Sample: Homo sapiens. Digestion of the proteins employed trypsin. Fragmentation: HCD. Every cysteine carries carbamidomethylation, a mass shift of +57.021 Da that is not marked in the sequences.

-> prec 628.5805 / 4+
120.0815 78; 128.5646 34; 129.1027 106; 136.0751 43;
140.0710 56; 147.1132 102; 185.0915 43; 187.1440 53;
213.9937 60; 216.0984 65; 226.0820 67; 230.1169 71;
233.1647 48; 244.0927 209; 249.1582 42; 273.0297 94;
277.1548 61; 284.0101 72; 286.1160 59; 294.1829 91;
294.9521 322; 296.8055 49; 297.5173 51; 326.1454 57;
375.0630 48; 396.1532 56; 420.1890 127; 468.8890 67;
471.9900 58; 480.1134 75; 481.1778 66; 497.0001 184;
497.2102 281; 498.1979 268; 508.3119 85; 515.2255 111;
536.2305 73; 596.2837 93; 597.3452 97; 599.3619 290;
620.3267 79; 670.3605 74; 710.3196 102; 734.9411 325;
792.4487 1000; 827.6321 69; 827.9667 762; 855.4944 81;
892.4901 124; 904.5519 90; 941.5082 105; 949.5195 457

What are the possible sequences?
QTNNGVNEADGTIHRPISVTLFK
Match probability: 99%

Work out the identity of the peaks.
120.0815 (imm. F); 129.1027 (y1-H2O); 147.1132 (y1); 216.0984 (int. TN); 226.0820 (int. NE-H2O); 230.1169 (b2); 244.0927 (int. NE); 277.1548 (y2-NH3); 286.1160 (int. NNG); 294.1829 (y2); 326.1454 (b3-H2O); 497.2102 (b5-H2O); 498.1979 (b5-NH3); 508.3119 (y4); 515.2255 (b5); 596.2837 (b6-H2O); 599.3619 (y10^2); 710.3196 (b7-H2O); 734.9411 (y13^2); 792.4487 (y14^2); 827.9667 (y15^2); 892.4901 (y16^2); 904.5519 (y8); 949.5195 (y17^2)

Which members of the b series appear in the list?
b2 and b5.

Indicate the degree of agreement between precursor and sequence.
The computed m/z is 628.5792; the error is therefore +2.0 ppm.